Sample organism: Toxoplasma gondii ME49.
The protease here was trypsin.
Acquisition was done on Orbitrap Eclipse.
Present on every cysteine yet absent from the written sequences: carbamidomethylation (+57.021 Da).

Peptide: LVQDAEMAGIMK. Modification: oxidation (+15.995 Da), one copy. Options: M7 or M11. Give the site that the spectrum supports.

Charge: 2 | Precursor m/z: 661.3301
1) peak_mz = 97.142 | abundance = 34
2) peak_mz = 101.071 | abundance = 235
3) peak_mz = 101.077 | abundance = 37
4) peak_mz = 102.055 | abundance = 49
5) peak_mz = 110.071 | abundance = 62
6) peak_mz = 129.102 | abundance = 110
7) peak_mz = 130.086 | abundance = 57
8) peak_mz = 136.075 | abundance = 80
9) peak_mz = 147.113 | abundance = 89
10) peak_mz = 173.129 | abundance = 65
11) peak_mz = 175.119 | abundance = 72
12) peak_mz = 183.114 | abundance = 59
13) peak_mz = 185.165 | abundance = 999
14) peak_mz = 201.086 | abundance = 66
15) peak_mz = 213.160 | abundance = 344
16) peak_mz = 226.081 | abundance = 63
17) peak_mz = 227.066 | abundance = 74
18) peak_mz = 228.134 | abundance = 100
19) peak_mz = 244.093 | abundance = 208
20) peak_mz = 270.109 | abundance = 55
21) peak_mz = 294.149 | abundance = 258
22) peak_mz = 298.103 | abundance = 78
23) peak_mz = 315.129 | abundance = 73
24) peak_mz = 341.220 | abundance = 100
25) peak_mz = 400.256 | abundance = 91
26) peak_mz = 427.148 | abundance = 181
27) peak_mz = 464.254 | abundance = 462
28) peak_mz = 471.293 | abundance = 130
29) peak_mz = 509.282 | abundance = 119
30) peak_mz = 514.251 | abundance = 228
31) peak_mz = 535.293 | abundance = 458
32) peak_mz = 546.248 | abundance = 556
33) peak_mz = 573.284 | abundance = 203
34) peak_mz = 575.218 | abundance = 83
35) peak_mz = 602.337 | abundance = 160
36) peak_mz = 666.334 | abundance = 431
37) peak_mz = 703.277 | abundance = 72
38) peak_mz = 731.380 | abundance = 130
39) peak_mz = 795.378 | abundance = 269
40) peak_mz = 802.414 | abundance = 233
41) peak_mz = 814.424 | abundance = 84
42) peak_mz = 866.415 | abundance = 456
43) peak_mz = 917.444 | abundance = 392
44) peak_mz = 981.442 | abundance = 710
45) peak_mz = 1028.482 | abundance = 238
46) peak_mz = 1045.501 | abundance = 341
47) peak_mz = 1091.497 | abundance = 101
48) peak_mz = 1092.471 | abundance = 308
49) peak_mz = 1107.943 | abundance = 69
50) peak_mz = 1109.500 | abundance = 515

Checked against y2 at 294.149, y4 at 464.254 and y5 at 535.293: M11 fits, no fit for M7. M11 carries the modification: LVQDAEMAGIM[Oxidation]K.

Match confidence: 99%
Ion assignments: 147.113 (y1); 294.149 (y2); 464.254 (y4); 535.293 (y5); 666.334 (y6); 795.378 (y7); 866.415 (y8); 981.442 (y9); 1109.500 (y10); 213.160 (b2); 341.220 (b3); 129.102 (y1-H2O); 130.086 (y1-NH3); 400.256 (y4-CH4SO); 471.293 (y5-CH4SO); 602.337 (y6-CH4SO); 731.380 (y7-CH4SO); 802.414 (y8-CH4SO); 917.444 (y9-CH4SO); 1045.501 (y10-CH4SO); 1091.497 (y10-H2O); 1092.471 (y10-NH3); 546.248 (y10-H2O²⁺); 185.165 (a2); 201.086 (int(AE)); 228.134 (int(VQ)); 244.093 (int(QD)); 315.129 (int(QDA)); 101.071 (imm(Q)); 102.055 (imm(E))